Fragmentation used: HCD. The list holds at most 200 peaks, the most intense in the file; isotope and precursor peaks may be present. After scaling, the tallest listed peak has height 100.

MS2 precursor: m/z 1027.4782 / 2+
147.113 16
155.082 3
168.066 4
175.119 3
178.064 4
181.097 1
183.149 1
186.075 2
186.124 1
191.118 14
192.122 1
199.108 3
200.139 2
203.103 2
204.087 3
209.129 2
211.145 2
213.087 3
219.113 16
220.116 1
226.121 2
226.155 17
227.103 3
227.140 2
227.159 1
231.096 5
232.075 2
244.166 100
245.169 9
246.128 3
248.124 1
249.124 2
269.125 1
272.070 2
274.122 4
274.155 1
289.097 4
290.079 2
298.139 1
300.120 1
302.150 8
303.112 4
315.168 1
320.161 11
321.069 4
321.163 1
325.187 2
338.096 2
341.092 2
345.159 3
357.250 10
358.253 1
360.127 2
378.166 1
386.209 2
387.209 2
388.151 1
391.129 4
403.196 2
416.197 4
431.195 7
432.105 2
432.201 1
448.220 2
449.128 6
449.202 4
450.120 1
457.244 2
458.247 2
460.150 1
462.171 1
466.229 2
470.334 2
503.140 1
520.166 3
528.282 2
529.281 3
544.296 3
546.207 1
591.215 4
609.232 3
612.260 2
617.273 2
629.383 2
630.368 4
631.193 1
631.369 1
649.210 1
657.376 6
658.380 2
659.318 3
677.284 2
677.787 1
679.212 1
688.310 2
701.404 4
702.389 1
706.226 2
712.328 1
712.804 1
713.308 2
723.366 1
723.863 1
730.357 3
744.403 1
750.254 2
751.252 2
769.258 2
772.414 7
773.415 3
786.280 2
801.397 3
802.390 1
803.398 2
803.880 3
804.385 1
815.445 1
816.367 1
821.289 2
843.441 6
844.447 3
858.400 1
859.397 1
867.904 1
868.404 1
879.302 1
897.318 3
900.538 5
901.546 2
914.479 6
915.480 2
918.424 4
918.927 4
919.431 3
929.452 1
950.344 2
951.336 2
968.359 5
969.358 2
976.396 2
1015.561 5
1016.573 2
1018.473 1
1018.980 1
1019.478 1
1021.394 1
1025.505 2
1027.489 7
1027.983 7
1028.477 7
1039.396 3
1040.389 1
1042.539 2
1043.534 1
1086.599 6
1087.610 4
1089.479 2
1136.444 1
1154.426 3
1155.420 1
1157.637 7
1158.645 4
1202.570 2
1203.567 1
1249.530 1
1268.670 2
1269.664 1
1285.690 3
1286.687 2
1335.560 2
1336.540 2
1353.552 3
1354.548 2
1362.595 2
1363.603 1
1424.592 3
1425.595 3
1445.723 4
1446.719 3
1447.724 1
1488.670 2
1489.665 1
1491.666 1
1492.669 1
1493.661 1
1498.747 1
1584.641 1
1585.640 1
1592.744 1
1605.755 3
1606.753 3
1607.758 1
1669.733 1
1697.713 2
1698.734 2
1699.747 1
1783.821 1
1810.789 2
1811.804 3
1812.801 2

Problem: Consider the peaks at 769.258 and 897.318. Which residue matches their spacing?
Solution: The residue matching the gap of 128.060 is glutamine (Q), residue mass 128.059.

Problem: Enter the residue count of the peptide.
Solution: 18 residues.

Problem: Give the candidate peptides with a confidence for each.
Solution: AFTEC[+57.0215]C[+57.0215]QAADKAAC[+57.0215]LLPK (99%)

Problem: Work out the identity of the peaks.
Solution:
mz,ion
147.113,y1
183.149,int LP-CO
191.118,a2
192.122,a2 isotope
200.139,int KA
203.103,int TE-CO
211.145,int LP
213.087,int TE-H2O
219.113,b2
220.116,b2 isotope
226.155,y2-H2O
227.140,y2-NH3
227.159,y2-H2O isotope
231.096,int TE
232.075,int AC[+57.0215]
244.166,y2
245.169,y2 isotope
246.128,int C[+57.0215]L-CO
249.124,int FT
272.070,int EC[+57.0215]-H2O
274.122,int C[+57.0215]L
289.097,int C[+57.0215]Q
290.079,int EC[+57.0215]
302.150,b3-H2O
303.112,int AAC[+57.0215]
315.168,int ADK
320.161,b3
321.069,int C[+57.0215]C[+57.0215]
321.163,b3 isotope
345.159,int AC[+57.0215]L
357.250,y3
358.253,y3 isotope
378.166,int FTE
387.209,int C[+57.0215]LL
391.129,int TEC[+57.0215]
416.197,int AAC[+57.0215]L
431.195,b4-H2O
432.201,b4-H2O isotope
449.128,int C[+57.0215]C[+57.0215]Q
449.202,b4
458.247,int AC[+57.0215]LL
470.334,y4
520.166,int C[+57.0215]C[+57.0215]QA
609.232,b5
630.368,y5
631.369,y5 isotope
677.284,b12²⁺
677.787,b12²⁺ isotope
701.404,y6
712.804,b13²⁺
713.308,b13²⁺ isotope
723.366,y13²⁺
723.863,y13²⁺ isotope
751.252,b6-H2O
769.258,b6
859.397,y15-NH3²⁺
867.904,y15²⁺
868.404,y15²⁺ isotope
897.318,b7
900.538,y8
901.546,y8 isotope
918.424,y16²⁺
918.927,y16²⁺ isotope
919.431,y16²⁺ 2nd isotope
950.344,b8-H2O
951.336,b8-NH3
968.359,b8
969.358,b8 isotope
1015.561,y9
1016.573,y9 isotope
1018.473,prec-H2O²⁺
1018.980,prec-H2O²⁺ isotope
1019.478,prec-H2O²⁺ 2nd isotope
1021.394,b9-H2O
1039.396,b9
1086.599,y10
1087.610,y10 isotope
1154.426,b10
1155.420,b10 isotope
1157.637,y11
1158.645,y11 isotope
1268.670,y12-NH3
1269.664,y12-NH3 isotope
1285.690,y12
1286.687,y12 isotope
1336.540,b12-NH3
1353.552,b12
1354.548,b12 isotope
1424.592,b13
1425.595,b13 isotope
1445.723,y13
1446.719,y13 isotope
1447.724,y13 2nd isotope
1605.755,y14
1606.753,y14 isotope
1607.758,y14 2nd isotope
1697.713,b15
1810.789,b16
1811.804,b16 isotope
1812.801,b16 2nd isotope